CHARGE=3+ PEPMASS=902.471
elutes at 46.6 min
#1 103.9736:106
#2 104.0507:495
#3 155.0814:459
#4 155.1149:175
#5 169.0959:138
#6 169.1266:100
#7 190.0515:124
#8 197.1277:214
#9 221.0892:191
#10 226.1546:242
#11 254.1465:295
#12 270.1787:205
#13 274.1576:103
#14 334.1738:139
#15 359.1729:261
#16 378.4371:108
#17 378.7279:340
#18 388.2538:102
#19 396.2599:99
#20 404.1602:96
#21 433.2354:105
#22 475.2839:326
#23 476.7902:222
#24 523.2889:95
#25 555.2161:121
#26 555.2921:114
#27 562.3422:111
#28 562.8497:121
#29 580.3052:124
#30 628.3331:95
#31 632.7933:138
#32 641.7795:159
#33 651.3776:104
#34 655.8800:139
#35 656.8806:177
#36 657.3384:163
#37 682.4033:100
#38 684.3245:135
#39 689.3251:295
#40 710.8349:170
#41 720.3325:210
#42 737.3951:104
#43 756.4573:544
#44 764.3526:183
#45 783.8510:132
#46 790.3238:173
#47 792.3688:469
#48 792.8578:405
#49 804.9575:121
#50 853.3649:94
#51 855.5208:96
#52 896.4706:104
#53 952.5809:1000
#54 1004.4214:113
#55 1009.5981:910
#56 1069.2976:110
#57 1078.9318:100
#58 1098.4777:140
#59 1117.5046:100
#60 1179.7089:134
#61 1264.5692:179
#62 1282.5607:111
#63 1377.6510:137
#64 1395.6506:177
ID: IVGYFVSGC[Carbamidomethyl]DPSIMGIGPVPAISGALK
Confidence: fairly confident
Formula: C123H197N29O35S2
Monoisotopic mass: 2704.3968 Da
Share of listed intensity explained: 57%
Cleavages seen: 13 of 26
Protein: 3-ketoacyl-CoA thiolase, mitochondrial (ACAA2, P42765)
Position in protein: 279-305
Species: Homo sapiens
Residues the ladder does not order: I1-G3, V6-D10, P11-S12, G15-I16, P20-I22, G24-K27
Annotation: Imm-M (104.05); GP internal (155.08); PA internal (169.10); PV internal (197.13); GY internal (221.09); GPV internal (254.15); b3 (270.18); FVS internal (334.17); MGIG internal (359.17); y8++ (378.73); y4 (388.25); b4 (433.24); y5 (475.28); y10++ (476.79); b5 (580.31); y14++ (655.88); y8 (756.46); y9 (855.52); prec-H2O+++ (896.47); y10 (952.58); y11 (1009.60); b10 (1098.48); y13 (1179.71); b12-H2O (1264.57); b12 (1282.56); b13-H2O (1377.65); b13 (1395.65)

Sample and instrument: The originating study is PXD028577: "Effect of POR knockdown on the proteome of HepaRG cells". The sample derives from Homo sapiens. Sample conditions: strain: HepaRG; material: differentiated HepaRG cells; genotype: vector control. The protein sample was treated with trypsin for digestion. Acquired on 6550 iFunnel Q-TOF LC/MS.